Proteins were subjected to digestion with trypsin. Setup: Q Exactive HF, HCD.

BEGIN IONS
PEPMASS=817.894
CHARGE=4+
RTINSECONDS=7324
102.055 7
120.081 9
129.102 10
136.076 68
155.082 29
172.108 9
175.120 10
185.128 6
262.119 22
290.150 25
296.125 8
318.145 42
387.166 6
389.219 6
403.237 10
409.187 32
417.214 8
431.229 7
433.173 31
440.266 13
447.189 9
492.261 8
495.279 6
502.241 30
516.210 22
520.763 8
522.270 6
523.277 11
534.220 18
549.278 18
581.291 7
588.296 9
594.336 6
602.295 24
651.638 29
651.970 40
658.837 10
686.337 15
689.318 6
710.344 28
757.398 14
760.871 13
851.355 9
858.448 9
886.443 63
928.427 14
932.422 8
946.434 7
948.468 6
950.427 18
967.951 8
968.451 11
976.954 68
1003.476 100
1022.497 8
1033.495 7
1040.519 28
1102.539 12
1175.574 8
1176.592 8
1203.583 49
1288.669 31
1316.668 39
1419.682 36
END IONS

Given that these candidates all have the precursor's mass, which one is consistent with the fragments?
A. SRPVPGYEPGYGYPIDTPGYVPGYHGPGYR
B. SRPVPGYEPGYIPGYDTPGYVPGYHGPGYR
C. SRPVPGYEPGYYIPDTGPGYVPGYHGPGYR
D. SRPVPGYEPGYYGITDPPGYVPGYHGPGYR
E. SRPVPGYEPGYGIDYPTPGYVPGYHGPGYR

B. Matches among the b and y ions: 20 for A, 24 for B, 19 for C, 19 for D and 20 for E.

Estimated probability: 99%
Marked peaks: 102.055 is imm. E, 136.076 is imm. Y, 155.082 is internal-PG, 175.120 is y1, 318.145 is internal-PGY, 417.214 is internal-VPGY, 431.229 is internal-PGYI, 433.173 is internal-PGYD, 440.266 is b4, 447.189 is internal-PGYE, 492.261 is y4, 502.241 is y9(2+), 520.763 is b10(2+), 534.220 is internal-PGYDT, 549.278 is y5, 594.336 is b6, 602.295 is b11(2+), 651.638 is y18(3+), 651.970 is y18(3+) iso1, 658.837 is b12(2+), 686.337 is y6, 710.344 is y13(2+), 757.398 is b7, 760.871 is y14(2+), 858.448 is a8, 886.443 is b8, 928.427 is y17(2+), 967.951 is y18-H2O(2+), 968.451 is y18-H2O(2+) iso1, 976.954 is y18(2+), 1003.476 is y9, 1022.497 is b10-H2O, 1033.495 is y19(2+), 1040.519 is b10, 1102.539 is y10, 1203.583 is b11, 1288.669 is a12, 1316.668 is b12, 1419.682 is y13